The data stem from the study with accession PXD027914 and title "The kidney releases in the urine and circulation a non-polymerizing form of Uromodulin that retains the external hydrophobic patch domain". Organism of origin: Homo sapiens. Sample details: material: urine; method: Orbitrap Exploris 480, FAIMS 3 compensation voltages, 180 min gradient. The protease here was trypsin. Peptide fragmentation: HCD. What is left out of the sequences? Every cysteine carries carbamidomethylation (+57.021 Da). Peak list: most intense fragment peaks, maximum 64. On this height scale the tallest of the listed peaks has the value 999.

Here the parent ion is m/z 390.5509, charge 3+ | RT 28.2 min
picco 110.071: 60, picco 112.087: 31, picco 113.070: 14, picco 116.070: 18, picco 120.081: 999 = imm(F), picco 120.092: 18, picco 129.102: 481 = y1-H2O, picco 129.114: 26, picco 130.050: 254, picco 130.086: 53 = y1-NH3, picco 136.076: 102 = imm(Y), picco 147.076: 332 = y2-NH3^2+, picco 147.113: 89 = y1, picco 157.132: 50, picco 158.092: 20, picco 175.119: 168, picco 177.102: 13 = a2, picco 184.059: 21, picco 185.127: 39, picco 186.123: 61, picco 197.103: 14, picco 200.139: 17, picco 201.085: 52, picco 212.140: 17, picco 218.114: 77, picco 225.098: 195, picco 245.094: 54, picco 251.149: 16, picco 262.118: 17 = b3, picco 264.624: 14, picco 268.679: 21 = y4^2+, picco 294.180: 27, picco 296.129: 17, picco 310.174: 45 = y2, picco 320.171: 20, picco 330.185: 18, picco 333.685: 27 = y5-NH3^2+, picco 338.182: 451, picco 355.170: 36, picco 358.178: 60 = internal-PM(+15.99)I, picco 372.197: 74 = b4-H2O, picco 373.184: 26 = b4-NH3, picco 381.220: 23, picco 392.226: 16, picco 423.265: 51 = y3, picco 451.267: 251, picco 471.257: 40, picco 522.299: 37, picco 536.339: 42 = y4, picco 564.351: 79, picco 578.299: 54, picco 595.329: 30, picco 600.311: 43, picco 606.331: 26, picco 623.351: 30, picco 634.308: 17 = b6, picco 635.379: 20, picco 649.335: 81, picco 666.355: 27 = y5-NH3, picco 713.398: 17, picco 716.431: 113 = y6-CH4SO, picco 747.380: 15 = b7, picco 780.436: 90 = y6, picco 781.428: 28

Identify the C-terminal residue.
The residue is lysine (K).

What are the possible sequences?
FGGKPM(+15.99)IIYK
P(correct): 0.95

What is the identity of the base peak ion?
Ion: imm(F). m/z: 120.081. Corresponds to the immonium ion of phenylalanine.

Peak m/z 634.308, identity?
m/z 634.308 corresponds to b6, i.e. the first 6 residues (FGGKPM), charge 1+.